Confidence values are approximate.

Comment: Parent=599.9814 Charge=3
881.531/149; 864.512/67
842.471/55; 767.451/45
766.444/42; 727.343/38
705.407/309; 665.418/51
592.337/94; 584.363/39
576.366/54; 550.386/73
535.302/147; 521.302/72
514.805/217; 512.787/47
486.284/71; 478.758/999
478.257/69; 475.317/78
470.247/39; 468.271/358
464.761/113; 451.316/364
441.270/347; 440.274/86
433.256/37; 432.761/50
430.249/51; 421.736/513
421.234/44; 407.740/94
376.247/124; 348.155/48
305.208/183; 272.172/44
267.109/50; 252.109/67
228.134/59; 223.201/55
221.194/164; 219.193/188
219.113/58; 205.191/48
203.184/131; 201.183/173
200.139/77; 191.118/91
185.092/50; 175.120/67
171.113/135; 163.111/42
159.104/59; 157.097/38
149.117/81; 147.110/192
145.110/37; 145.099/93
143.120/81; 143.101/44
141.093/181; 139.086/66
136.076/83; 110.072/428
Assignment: FAEIHEFGTTDVK(itraq8)
Certainty: moderate
Close rivals: none
Neutral mass: 1796.922 Da
Assignments: {"451.32": "y1", "550.39": "y2", "665.42": "y3", "219.11": "b2", "348.16": "b3", "727.34": "b6", "191.12": "a2", "110.07": "imm H"}

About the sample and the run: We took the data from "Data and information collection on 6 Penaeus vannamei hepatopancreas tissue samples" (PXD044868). The sample was obtained from Penaeus vannamei. Sample details: material: hepatopancreas; treatment: white spot syndrome virus infection; time: 12 h post infection. Peptides were produced with trypsin as the protease. Tandem mass spectra were obtained on Q Exactive HF.